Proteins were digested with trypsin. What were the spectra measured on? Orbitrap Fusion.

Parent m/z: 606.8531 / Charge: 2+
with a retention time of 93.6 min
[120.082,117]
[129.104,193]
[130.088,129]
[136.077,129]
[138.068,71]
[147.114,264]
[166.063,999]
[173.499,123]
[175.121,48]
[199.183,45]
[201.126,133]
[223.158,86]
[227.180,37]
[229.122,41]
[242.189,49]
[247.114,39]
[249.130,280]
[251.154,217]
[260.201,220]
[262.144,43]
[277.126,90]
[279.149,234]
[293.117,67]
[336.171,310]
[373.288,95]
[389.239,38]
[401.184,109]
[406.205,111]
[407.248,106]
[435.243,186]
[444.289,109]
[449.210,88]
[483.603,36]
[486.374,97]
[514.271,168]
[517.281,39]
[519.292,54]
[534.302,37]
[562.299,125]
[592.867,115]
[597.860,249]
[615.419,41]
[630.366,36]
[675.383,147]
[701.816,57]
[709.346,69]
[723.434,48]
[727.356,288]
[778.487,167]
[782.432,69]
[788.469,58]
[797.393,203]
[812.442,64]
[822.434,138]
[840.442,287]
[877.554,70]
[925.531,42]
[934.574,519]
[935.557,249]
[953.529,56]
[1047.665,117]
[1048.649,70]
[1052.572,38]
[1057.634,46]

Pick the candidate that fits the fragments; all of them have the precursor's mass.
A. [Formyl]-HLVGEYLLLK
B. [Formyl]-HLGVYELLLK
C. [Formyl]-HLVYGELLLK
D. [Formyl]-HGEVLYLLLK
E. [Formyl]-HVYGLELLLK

Answer: B, [Formyl]-HLGVYELLLK. A count of matched b and y ions gives 10 for A, 13 for B, 10 for C, 7 for D and 8 for E.

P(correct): 90%
Annotation:
y1 147.114
y2 260.201
y3 373.288
y4 486.374
y5 615.419
y6 778.487
y7 877.554
y8 934.574
y9 1047.665
b1 166.063
b2 279.149
b3 336.171
b4 435.243
b6 727.356
b7 840.442
b8 953.529
y1-H2O 129.104
y1-NH3 130.088
y2-H2O 242.189
b6-H2O 709.346
b7-H2O 822.434
a1 138.068
a2 251.154
a4 407.248
a7 812.442
a8 925.531
parent-H2O 2+ 597.860
internal LL-CO 199.183
internal LL 227.180
internal YE 293.117
internal YEL 406.205
internal GVYE 449.210
internal YELL 519.292
immonium Y 136.077